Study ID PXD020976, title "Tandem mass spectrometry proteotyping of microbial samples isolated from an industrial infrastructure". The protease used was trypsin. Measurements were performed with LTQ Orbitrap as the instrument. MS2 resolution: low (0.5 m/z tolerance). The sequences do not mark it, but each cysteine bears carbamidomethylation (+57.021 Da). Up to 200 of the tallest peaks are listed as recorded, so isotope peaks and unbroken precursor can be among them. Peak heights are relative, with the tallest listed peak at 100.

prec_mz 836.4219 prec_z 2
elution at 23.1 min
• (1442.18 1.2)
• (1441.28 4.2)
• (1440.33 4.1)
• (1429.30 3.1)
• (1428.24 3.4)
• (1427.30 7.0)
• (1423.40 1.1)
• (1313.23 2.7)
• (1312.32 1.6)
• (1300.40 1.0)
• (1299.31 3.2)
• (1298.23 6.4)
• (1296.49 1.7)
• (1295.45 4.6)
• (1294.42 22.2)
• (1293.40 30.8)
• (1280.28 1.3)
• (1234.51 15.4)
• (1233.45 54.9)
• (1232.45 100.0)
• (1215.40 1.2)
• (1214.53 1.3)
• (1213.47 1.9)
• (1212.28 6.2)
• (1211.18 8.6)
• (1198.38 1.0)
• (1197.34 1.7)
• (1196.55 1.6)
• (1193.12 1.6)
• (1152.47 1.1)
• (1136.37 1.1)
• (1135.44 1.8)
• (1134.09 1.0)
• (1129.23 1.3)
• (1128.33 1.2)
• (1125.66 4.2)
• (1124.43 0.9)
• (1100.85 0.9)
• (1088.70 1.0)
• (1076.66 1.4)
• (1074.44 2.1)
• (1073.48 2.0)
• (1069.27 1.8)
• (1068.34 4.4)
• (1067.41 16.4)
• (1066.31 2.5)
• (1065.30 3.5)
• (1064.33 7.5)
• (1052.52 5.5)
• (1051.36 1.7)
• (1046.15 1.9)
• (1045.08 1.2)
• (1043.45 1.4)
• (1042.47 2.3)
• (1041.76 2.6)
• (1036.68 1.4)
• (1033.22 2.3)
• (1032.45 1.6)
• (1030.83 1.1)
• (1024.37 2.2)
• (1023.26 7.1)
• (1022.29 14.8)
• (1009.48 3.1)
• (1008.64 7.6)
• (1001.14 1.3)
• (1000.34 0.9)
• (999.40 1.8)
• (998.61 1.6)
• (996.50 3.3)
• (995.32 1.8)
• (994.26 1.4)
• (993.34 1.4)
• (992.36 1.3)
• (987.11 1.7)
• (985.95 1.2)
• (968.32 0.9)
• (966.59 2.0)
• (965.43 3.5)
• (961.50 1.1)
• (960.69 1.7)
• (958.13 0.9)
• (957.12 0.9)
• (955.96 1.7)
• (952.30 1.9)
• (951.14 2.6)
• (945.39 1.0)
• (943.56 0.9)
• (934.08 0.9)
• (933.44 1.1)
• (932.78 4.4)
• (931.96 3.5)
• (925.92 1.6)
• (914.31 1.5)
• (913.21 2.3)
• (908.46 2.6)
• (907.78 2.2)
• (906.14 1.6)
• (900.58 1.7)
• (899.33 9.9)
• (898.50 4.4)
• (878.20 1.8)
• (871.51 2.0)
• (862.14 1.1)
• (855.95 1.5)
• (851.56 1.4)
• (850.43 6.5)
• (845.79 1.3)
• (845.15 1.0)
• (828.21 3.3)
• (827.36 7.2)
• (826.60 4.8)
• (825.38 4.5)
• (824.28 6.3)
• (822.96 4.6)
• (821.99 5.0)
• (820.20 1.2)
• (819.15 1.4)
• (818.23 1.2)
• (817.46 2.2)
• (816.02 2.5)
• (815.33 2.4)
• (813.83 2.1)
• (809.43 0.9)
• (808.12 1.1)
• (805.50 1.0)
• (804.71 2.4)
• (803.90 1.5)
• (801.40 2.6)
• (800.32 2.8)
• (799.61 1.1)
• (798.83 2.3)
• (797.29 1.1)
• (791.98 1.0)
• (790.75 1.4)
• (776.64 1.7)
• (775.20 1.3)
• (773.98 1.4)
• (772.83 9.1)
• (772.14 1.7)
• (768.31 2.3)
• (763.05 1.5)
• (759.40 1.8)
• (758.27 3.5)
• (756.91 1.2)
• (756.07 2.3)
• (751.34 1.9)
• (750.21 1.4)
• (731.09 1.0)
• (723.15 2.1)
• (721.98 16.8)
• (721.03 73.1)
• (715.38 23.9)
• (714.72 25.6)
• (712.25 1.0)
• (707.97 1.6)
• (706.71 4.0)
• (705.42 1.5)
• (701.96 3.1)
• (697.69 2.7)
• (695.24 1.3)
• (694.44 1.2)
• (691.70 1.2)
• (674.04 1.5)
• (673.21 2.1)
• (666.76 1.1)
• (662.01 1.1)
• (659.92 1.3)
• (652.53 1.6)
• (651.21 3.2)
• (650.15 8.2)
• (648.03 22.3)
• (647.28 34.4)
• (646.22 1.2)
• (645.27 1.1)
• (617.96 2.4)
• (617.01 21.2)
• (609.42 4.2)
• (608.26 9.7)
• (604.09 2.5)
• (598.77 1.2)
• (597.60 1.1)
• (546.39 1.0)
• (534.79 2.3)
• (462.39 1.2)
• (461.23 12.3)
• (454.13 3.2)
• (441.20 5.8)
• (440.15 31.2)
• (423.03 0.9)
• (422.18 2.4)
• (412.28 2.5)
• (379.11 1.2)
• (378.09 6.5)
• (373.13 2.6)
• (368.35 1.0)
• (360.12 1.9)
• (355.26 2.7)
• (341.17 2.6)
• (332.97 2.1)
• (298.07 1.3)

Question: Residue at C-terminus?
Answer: R = arginine.

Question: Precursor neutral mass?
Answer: Taking the proton mass 1.00728 off the m/z and then multiplying by 2 gives 1670.829 Da.

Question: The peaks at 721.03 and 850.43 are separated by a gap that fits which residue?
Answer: A difference of 129.40 is observed; it matches glutamate (E), residue mass 129.04.

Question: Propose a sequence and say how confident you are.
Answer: AGDPVPLGDELFTQGR [0.99]

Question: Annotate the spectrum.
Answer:
- b5, 440.15
- b5 M+1, 441.20
- y4, 461.23
- y4 M+1, 462.39
- y5, 608.26
- y5 M+1, 609.42
- y11(2+), 617.01
- b7, 650.15
- b7 M+1, 651.21
- y13(2+), 714.72
- y6, 721.03
- y6 M+1, 721.98
- y14(2+), 772.83
- y7, 850.43
- y7 M+1, 851.56
- b10, 951.14
- b10 M+1, 952.30
- y8, 965.43
- y8 M+1, 966.59
- y9, 1022.29
- y9 M+1, 1023.26
- b11, 1064.33
- b11 M+1, 1065.30
- b12, 1211.18
- b12 M+1, 1212.28
- y11, 1232.45
- y11 M+1, 1233.45